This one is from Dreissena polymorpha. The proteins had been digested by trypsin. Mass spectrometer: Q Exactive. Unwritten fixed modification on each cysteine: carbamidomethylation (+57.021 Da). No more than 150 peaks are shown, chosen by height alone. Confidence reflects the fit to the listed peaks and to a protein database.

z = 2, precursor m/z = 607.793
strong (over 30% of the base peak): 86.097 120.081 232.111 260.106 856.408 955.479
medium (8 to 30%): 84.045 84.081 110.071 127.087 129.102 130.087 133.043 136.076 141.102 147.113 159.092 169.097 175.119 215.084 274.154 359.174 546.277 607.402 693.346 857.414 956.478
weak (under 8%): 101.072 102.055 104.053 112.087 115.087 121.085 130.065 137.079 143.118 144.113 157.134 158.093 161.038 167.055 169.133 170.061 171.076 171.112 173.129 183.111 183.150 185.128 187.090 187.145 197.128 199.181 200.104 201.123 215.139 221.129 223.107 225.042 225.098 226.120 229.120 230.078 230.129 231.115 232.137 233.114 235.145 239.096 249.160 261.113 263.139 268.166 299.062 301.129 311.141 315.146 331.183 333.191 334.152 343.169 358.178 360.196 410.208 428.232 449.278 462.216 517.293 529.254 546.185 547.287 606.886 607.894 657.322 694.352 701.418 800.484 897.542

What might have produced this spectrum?
CVVYFWQGR
Conf.: 99%
Alternative assignments: -

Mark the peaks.
84.045	imm Q-NH3
101.072	imm Q
112.087	imm R-NH3
120.081	imm F
121.085	imm F 13C
133.043	a1
136.076	imm Y
137.079	imm Y 13C
158.093	y1-NH3
159.092	imm W
175.119	y1
232.111	a2
232.137	y2
233.114	a2 13C
235.145	VY-CO internal
260.106	b2
263.139	VY internal
311.141	YF internal
315.146	WQ internal
331.183	a3
334.152	FW internal
343.169	y3-NH3
359.174	b3
360.196	y3
410.208	VYF internal
462.216	FWQ internal
529.254	y4-NH3
546.277	y4
693.346	y5
694.352	y5 13C
856.408	y6
857.414	y6 13C
955.479	y7
956.478	y7 13C

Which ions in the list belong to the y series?
y1, y2, y3, y4, y5, y6 and y7.